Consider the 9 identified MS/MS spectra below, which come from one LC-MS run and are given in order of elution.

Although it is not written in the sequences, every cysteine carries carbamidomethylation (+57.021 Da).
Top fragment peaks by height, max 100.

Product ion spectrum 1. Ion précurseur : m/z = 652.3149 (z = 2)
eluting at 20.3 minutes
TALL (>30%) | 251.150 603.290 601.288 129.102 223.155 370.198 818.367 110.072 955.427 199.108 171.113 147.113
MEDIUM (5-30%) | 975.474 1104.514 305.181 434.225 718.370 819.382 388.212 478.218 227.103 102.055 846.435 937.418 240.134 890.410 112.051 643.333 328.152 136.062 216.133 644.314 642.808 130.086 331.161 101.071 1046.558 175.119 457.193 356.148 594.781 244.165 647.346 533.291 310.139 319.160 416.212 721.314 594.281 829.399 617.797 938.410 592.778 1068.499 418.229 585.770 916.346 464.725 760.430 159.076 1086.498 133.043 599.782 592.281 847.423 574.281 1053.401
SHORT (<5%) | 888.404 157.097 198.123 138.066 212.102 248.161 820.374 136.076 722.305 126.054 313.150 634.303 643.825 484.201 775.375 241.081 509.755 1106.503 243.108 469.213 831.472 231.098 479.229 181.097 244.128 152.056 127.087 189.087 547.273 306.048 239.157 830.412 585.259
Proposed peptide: TPEEQNAVEGTK via the M+1 peak (99%)
Bond coverage: 10 of 11
Protein: Long chain fatty acid CoA ligase 5 (GL50803_009062, A8BND4)
Protein positions: 237-248
Precursor neutral mass: 1302.615 Da (M+1 peak)
Order not shown by the fragments: N6-A7
Peak annotations:
ion	m/z
imm Q	101.071
imm E	102.055
y1-H2O	129.102
y1-NH3	130.086
y1	147.113
a2	171.113
b2-H2O	181.097
b2	199.108
y2	248.161
y3	305.181
b3-H2O	310.139
b3	328.152
y4-H2O	416.212
y4	434.225
b4	457.193
PEEQ internal	484.201
y5	533.291
y11-H2O++	592.281
y11-NH3++	592.778
y11++	601.288
p-H2O++	642.808
y7	718.370
y8-NH3	829.399
y8	846.435
y9	975.474
y10-H2O	1086.498
y10	1104.514

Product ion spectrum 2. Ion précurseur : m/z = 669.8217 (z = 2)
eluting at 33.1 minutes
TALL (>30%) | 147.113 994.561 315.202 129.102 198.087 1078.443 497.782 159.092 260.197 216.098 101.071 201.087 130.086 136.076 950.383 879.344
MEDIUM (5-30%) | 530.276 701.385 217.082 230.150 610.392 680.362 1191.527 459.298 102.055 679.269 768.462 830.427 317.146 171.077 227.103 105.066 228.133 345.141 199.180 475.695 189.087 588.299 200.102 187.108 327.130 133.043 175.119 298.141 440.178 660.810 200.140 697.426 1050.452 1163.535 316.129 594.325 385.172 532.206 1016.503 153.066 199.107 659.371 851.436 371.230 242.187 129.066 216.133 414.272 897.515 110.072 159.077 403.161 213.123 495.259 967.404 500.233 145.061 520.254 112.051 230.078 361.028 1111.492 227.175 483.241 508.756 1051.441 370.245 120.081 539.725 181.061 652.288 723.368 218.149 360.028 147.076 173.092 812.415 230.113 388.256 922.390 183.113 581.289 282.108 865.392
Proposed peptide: YDREDAEAQLK via the M+1 peak (99%)
Bond coverage: 6 of 10
Protein: Acetyl-CoA synthetase (GL50803_0013608, A0A644F3U0)
Protein positions: 633-643
Precursor neutral mass: 1337.629 Da (M+1 peak)
Order not shown by the fragments: Y1-D2, R3-D5, A6-E7
Peak annotations:
ion	m/z
imm Q	101.071
imm E	102.055
y1-H2O	129.102
y1-NH3	130.086
imm Y	136.076
y1	147.113
y2-H2O	242.187
y2	260.197
y3-H2O	370.245
y3-NH3	371.230
y3	388.256
b7++	440.178
y4	459.298
b8++	475.695
y9++	530.276
b9++	539.725
y6	659.371
p-NH3++	660.810
b5	679.269
b7	879.344
a8	922.390
b8	950.383
a9	1050.452
b9	1078.443
a10	1163.535
b10	1191.527

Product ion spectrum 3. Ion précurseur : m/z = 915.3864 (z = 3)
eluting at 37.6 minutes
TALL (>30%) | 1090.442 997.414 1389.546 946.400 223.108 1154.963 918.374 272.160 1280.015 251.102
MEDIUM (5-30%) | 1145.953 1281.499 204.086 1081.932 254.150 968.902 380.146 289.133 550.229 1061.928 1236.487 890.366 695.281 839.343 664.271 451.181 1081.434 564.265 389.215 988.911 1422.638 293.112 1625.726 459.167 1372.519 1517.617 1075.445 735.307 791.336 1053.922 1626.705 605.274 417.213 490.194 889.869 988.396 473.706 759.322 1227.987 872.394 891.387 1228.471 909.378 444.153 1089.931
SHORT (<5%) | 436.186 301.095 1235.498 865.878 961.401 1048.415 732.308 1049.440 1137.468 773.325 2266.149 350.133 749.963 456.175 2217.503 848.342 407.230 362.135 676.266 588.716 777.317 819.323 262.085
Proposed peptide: ALSYEGEGTGTCKPGCEPNANNCEK via the M+1 peak (99%)
Bond coverage: 18 of 24
Protein: VSP (GL50803_00137612, A0A644EXU2)
Protein positions: 473-497
Precursor neutral mass: 2743.137 Da (M+1 peak)
Order not shown by the fragments: A1-L2, P14-C16, P18-N19, C23-K25
Peak annotations:
ion	m/z
SY-CO internal	223.108
SY internal	251.102
b3-H2O	254.150
TC internal	262.085
b3	272.160
CK internal	289.133
YE internal	293.112
YEG internal	350.133
SYE-H2O internal	362.135
SYE internal	380.146
b4-H2O	417.213
y3	436.186
PGCE internal	444.153
y8++	473.706
y4	550.229
b5	564.265
y5	664.271
y12++	695.281
b7-H2O	732.308
y6	735.307
y13++	759.322
y14++	839.343
y15++	889.869
b17-H2O++	890.366
p-NH3+++	909.378
y16++	918.374
y8	946.400
y17++	968.902
y18-H2O++	988.396
y18-NH3++	988.911
y18++	997.414
y19++	1061.928
y9	1075.445
y20-H2O++	1081.434
y20-NH3++	1081.932
y20++	1090.442
b22-NH3++	1145.953
y21++	1154.963
y22-NH3++	1227.987
y22++	1236.487
y23++	1280.015
y12-NH3	1372.519
y12	1389.546

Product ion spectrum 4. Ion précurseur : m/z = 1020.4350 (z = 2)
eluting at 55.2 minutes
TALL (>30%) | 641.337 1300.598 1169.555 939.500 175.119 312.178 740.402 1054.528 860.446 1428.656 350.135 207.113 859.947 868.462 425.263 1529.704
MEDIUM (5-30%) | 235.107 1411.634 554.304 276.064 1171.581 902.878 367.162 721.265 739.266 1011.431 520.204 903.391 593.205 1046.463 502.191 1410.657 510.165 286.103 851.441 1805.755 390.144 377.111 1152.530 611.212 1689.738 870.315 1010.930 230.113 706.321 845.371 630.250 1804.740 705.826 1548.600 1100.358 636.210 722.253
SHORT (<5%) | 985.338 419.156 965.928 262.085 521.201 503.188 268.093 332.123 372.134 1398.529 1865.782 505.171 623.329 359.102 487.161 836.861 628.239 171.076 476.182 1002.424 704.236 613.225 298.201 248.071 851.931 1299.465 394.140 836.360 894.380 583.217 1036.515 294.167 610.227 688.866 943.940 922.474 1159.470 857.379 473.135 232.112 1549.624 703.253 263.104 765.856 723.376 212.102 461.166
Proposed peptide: SFDCTQMDDAQVSEIHR via the M+1 peak (99%)
Bond coverage: 15 of 16
Protein: Kinase, NEK (GL50803_0015411, A8BH24)
Protein positions: 39-55
Precursor neutral mass: 2038.855 Da (M+1 peak)
Order not shown by the fragments: S1-F2
Peak annotations:
ion	m/z
y1	175.119
a2	207.113
TQ-H2O internal	212.102
TQ internal	230.113
b2	235.107
DC-CO internal	248.071
CT internal	262.085
FD internal	263.104
DC internal	276.064
y2-H2O	294.167
y2	312.178
b3-H2O	332.123
b3	350.135
DCT-H2O internal	359.102
CTQ-H2O internal	372.134
DCT internal	377.111
CTQ internal	390.144
y3	425.263
TQMD internal	476.182
DCTQ internal	505.171
b4	510.165
y4	554.304
a5	583.217
b5-H2O	593.205
b5	611.212
y5-H2O	623.329
y5	641.337
y12-H2O++	705.826
y12-NH3++	706.321
b6-H2O	721.265
b6-NH3	722.253
y6-NH3	723.376
b6	739.266
y6	740.402
y14-H2O++	836.360
y14-NH3++	836.861
y14++	845.371
y7-NH3	851.441
y7	868.462
b7	870.315
y15-NH3++	894.380
y15++	902.878
y8-NH3	922.474
y8	939.500
b8	985.338
p-H2O++	1010.930
p-NH3++	1011.431
y9-H2O	1036.515
y9	1054.528
b9	1100.358
y10-NH3	1152.530
y10	1169.555
b11	1299.465
y11	1300.598
b12	1398.529
y12-H2O	1410.657
y12-NH3	1411.634
y12	1428.656
y13	1529.704
y14	1689.738
y15	1804.740
y15 iso1	1805.755

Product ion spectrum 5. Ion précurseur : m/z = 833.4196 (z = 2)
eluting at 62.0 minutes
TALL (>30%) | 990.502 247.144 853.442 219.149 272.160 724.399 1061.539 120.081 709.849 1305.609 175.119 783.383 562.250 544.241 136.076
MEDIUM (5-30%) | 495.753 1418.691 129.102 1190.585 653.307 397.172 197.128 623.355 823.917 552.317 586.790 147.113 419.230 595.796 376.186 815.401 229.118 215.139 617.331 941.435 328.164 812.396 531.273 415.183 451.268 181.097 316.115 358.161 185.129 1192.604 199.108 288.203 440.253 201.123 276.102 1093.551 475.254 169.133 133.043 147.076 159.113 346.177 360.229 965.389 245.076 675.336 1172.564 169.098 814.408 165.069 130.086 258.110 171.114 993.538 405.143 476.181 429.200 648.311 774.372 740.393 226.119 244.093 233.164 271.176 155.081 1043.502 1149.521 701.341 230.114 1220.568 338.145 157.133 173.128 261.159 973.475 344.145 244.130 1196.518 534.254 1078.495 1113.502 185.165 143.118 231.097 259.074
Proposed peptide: VFLDEAHETATYIR via the M+1 peak (99%)
Bond coverage: 13 of 13
Protein: Uncharacterized protein (GL50803_009183, A8BEW2)
Protein positions: 561-574
Precursor neutral mass: 1664.825 Da (M+1 peak)
Order not shown by the fragments: none
Peak annotations:
ion	m/z
imm F	120.081
imm Y	136.076
y1	175.119
LD-CO internal	201.123
a2	219.149
LD internal	229.118
ET internal	231.097
FL-CO internal	233.164
DE internal	245.076
b2	247.144
FL internal	261.159
y2-NH3	271.176
y2	288.203
DEA internal	316.115
EAH internal	338.145
LDE internal	358.161
b3	360.229
FLD internal	376.186
LDEA internal	429.200
y3	451.268
b4	475.254
y8++	495.753
y9++	531.273
y4	552.317
y10-H2O++	586.790
y10++	595.796
y5	623.355
y11++	653.307
b6	675.336
y12-NH3++	701.341
y12++	709.849
y6	724.399
y13-H2O++	774.372
y13++	783.383
b7	812.396
p-H2O++	823.917
y7	853.442
b8	941.435
y8-NH3	973.475
y8	990.502
y9	1061.539
y10-H2O	1172.564
y10	1190.585
y11	1305.609
y12	1418.691

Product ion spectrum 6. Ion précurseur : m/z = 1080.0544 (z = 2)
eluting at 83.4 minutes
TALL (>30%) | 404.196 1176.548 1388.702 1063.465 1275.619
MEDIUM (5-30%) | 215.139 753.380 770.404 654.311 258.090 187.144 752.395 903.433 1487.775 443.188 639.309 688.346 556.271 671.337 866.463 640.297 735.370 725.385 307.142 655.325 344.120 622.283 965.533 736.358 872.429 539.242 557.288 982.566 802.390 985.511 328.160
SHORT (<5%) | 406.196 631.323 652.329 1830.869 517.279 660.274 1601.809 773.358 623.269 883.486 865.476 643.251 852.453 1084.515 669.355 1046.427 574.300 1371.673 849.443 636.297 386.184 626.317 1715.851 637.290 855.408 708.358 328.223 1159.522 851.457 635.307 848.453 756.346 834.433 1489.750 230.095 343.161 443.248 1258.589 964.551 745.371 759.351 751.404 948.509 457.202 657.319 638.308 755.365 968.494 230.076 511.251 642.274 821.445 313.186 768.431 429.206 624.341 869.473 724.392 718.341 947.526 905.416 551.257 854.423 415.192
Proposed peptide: TLIDNNVLVICTNGGGIPCK via the M+1 peak (99%)
Bond coverage: 17 of 19
Precursor neutral mass: 2158.094 Da (M+1 peak)
Order not shown by the fragments: T1-L2, C19-K20
Peak annotations:
ion	m/z
a2	187.144
b2	215.139
DN internal	230.076
PC-CO internal	230.095
PC internal	258.090
y2	307.142
NNV internal	328.160
b3	328.223
IDN internal	343.161
DNN internal	344.120
y3-H2O	386.184
y3	404.196
DNNV internal	443.188
b4	443.248
IDNN internal	457.202
y4	517.279
b5	557.288
y5	574.300
y6	631.323
y12++	638.308
b6-NH3	654.311
b6	671.337
y7	688.346
b7-H2O	752.395
b7-NH3	753.380
b7	770.404
y8	802.390
b8-H2O	865.476
b8-NH3	866.463
b8	883.486
y9	903.433
b9-H2O	964.551
b9-NH3	965.533
b9	982.566
y10-NH3	1046.427
y10	1063.465
y11-NH3	1159.522
y11	1176.548
y12-NH3	1258.589
y12	1275.619
y13-NH3	1371.673
y13	1388.702
y14	1487.775
y15	1601.809
y16	1715.851
y17	1830.869

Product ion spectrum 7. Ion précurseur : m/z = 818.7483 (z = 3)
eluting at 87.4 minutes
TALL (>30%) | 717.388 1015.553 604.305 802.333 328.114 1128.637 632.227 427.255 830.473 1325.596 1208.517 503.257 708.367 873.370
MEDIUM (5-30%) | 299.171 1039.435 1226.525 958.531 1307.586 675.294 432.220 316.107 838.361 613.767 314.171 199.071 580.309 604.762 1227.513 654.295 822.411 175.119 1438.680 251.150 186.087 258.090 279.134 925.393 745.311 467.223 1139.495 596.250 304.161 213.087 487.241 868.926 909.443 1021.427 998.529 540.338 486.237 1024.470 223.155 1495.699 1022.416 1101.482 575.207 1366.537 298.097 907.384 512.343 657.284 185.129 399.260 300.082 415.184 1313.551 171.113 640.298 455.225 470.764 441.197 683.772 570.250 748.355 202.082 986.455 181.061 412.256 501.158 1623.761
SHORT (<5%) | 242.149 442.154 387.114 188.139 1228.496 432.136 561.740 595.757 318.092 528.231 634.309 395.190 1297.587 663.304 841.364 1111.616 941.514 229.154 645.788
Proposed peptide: HITDLQNSDDSVLGQLITAQER via the M+1 peak (99%)
Bond coverage: 19 of 21
Protein: Ankyrin repeat protein 1 (GL50803_00115478, A8BR64)
Protein positions: 530-551
Precursor neutral mass: 2453.223 Da (M+1 peak)
Order not shown by the fragments: H1-I2, T3-D4
Peak annotations:
ion	m/z
LG internal	171.113
y1	175.119
GQ internal	186.087
NS internal	202.082
a2	223.155
LQ internal	242.149
b2	251.150
LGQ internal	299.171
SDD-H2O internal	300.082
y2	304.161
SDD internal	318.092
LITA internal	399.260
LGQL internal	412.256
NSDD internal	432.136
y3	432.220
b8++	455.225
b4	467.223
y8-H2O++	470.764
y4	503.257
b10-NH3++	561.740
b10++	570.250
b5	580.309
y5	604.305
b11-H2O++	604.762
b11++	613.767
b12-H2O++	654.295
b12++	663.304
b6	708.367
y6	717.388
b14++	748.355
b7	822.411
y7	830.473
b16++	868.926
b8	909.443
y8	958.531
y9-NH3	998.529
y9	1015.553
b9	1024.470
y10-NH3	1111.616
y10	1128.637
b10	1139.495
b11-H2O	1208.517
b11	1226.525
b12-H2O	1307.586
b12	1325.596
b13	1438.680
b14	1495.699
b15	1623.761

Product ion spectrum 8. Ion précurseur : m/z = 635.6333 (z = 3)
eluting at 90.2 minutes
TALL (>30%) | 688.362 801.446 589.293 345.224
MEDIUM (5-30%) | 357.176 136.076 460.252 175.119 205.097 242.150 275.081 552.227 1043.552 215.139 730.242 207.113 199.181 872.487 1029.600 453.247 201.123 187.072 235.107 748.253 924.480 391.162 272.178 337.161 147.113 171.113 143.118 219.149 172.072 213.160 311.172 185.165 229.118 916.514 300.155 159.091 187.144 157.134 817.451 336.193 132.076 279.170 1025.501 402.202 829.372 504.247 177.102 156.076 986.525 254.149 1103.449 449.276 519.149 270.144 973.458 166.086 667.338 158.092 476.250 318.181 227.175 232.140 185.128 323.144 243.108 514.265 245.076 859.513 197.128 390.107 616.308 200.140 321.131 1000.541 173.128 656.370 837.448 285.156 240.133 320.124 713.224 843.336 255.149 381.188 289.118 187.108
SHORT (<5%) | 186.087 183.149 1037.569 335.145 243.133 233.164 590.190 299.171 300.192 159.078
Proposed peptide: NCDEAGTIGNAIVEDLGR via the M+1 peak (99%)
Bond coverage: 15 of 17
Protein: Qb-SNARE 4 (GL50803_005785, A8B2J8)
Protein positions: 131-148
Precursor neutral mass: 1903.878 Da (M+1 peak)
Order not shown by the fragments: N1-C2, G6-T7
Peak annotations:
ion	m/z
y1-NH3	158.092
y1	175.119
y2	232.140
GNA internal	243.108
b2	275.081
IGN internal	285.156
NAI internal	299.171
y3	345.224
b3	390.107
y4	460.252
b4	519.149
y5	589.293
b5	590.190
y6	688.362
b7-H2O	730.242
b7	748.253
y7	801.446
b8-H2O	843.336
y8	872.487
y9	986.525
y10	1043.552
b11	1103.449

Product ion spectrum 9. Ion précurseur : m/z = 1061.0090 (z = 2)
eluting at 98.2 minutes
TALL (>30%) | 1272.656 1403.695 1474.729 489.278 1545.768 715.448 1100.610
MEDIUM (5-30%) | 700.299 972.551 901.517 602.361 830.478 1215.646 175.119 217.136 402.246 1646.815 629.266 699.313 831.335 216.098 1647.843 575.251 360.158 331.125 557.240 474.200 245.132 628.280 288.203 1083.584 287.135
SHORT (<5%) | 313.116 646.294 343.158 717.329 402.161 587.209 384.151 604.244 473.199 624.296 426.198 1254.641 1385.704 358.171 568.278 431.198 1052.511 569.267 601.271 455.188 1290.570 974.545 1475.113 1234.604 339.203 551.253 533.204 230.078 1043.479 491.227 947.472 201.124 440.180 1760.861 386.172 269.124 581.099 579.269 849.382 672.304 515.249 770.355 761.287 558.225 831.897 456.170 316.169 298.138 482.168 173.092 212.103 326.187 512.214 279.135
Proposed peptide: MLDNTAAMGDQAADLLSNIR via the M+1 peak (99%)
Bond coverage: 18 of 19
Protein: Uncharacterized protein (GL50803_007843, A8B4V8)
Protein positions: 116-135
Precursor neutral mass: 2120.003 Da (M+1 peak)
Order not shown by the fragments: M1-L2
Peak annotations:
ion	m/z
TA internal	173.092
y1	175.119
LS internal	201.124
NT internal	216.098
a2	217.136
DN internal	230.078
b2	245.132
NTA-H2O internal	269.124
NTA internal	287.135
y2	288.203
DNT-H2O internal	313.116
DNT internal	331.125
NTAA internal	358.171
b3	360.158
DNTA internal	402.161
y3	402.246
b4	474.200
y4	489.278
b5-H2O	557.240
b5-NH3	558.225
b5	575.251
y5	602.361
b6-H2O	628.280
b6-NH3	629.266
b6	646.294
b7-H2O	699.313
b7-NH3	700.299
y6	715.448
b7	717.329
y7	830.478
b8-NH3	831.335
y8	901.517
y9	972.551
y10-NH3	1083.584
y10	1100.610
y11	1215.646
y12-H2O	1254.641
y12	1272.656
y13-H2O	1385.704
y13	1403.695
y14	1474.729
y15	1545.768
y16	1646.815
y17	1760.861

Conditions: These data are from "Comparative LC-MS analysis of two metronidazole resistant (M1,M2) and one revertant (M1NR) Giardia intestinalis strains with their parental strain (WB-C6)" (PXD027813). Sample from Giardia lamblia ATCC 50803. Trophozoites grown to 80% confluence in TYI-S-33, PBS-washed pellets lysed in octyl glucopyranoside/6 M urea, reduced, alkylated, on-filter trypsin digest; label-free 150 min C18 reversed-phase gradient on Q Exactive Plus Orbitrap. Conditions of this sample: material: trophozoite cells; medium: TYI-S-33; strain: WB-C6; genotype: parental, metronidazole sensitive. Enzyme: trypsin. How were the spectra acquired? On Q Exactive Plus, using HCD.